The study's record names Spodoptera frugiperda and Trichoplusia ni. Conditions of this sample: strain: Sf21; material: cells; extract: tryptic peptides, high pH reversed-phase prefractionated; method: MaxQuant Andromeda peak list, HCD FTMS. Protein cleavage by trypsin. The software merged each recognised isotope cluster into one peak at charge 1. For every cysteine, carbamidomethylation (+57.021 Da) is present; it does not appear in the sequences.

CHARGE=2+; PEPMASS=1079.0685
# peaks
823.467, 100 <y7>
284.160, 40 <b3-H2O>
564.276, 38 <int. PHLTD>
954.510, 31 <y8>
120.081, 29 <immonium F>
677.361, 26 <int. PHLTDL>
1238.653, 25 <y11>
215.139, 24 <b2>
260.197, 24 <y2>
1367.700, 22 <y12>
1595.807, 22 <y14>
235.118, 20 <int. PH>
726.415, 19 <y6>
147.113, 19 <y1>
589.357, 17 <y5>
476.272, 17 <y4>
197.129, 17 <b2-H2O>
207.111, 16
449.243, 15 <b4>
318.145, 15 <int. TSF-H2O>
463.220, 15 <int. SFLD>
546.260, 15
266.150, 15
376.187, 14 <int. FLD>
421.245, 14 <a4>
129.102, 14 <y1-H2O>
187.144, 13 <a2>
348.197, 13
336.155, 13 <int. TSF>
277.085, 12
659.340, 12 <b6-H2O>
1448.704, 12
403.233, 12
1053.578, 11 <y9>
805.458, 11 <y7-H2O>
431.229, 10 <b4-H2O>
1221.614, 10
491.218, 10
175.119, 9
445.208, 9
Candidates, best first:
  LTSFLDLENAVMPHLTDLK 99%
Modifications: none
Precursor mass error: +1.7 ppm
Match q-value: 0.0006